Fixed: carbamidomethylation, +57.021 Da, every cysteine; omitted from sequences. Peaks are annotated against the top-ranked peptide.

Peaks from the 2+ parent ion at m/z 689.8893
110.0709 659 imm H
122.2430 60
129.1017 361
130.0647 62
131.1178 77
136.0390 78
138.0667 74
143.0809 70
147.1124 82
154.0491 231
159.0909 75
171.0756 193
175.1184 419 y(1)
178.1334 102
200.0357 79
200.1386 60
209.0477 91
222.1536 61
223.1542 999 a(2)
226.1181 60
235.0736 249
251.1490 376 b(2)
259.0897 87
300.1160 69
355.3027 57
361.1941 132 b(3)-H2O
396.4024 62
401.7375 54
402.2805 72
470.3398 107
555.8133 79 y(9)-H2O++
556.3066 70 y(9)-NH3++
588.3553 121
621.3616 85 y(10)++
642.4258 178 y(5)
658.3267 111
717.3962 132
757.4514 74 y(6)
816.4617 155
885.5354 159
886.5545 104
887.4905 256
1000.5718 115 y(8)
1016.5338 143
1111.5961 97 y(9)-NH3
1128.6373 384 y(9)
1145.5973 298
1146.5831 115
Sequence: HIQDKDLQLLR (99%)
Modified residues: none; Chemical formula: C60H103N19O18; Mass error: -6.4 ppm; Intensity explained: 47%; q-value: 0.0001; From protein: Pyridoxine 5'-phosphate synthase (pdxJ, A0A0K2GIY9); Taxon: Nitrospira moscoviensis; Measured neutral mass: 1377.764 Da; Order taken from the database: D4-K5, L7-L10

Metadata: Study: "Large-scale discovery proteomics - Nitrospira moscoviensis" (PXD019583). Sample organism: Nitrospira moscoviensis. Experimental condition: run type: fraction series; strain: M-1; genome: NZ_CP011801.1; material: cells; medium: NOB mineral salts medium with nitrite; setting: membrane bioreactor, steady state; extract: soluble protein fraction, high pH reversed-phase fractionated; fraction: high pH fraction 4. The sample was digested using trypsin. The data come from Q Exactive.